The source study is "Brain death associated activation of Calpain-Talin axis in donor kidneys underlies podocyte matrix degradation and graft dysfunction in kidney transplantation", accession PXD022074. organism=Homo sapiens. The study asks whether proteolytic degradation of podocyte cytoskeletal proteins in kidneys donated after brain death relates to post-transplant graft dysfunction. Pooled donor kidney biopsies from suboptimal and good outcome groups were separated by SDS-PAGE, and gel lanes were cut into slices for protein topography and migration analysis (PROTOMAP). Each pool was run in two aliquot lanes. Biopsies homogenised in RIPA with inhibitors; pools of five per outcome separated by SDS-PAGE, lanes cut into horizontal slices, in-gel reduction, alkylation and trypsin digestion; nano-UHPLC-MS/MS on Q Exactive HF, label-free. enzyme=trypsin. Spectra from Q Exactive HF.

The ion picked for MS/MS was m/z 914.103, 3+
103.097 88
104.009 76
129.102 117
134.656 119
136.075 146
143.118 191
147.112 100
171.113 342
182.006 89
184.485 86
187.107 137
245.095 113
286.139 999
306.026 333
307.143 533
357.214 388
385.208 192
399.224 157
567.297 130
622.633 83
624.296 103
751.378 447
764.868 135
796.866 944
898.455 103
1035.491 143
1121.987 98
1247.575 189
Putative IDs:
- AVDVLSELSYAPM[Oxidation]TPDHFPSLFC[Carbamidomethyl]K | 0.90
Theoretical neutral mass: 2739.2924 Da | Cleavages seen: 10 of 23 | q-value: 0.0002 | Source protein: Pyruvate dehydrogenase phosphatase regulatory subunit, mitochondrial (PDPR, Q8NCN5) | Organism: Homo sapiens | Precursor neutral mass: 2739.287 Da | Order taken from the database: A1-V2, L5-A11, P12-T14, P15-H17, P19-S20, L21-F22
Peak assignments:
103.097 88 none
104.009 76 none
129.102 117 y1-18
134.656 119 none
136.075 146 imm(Y)
143.118 191 a2
147.112 100 y1
171.113 342 b2
182.006 89 none
184.485 86 none
187.107 137 none
245.095 113 PM[Oxidation] internal
286.139 999 b3
306.026 333 none
307.143 533 y2
357.214 388 a4
385.208 192 b4
399.224 157 none
567.297 130 y4
622.633 83 none
624.296 103 y10^2
751.378 447 y6
764.868 135 y13-64^2
796.866 944 y13^2
898.455 103 y7
1035.491 143 none
1121.987 98 none
1247.575 189 y10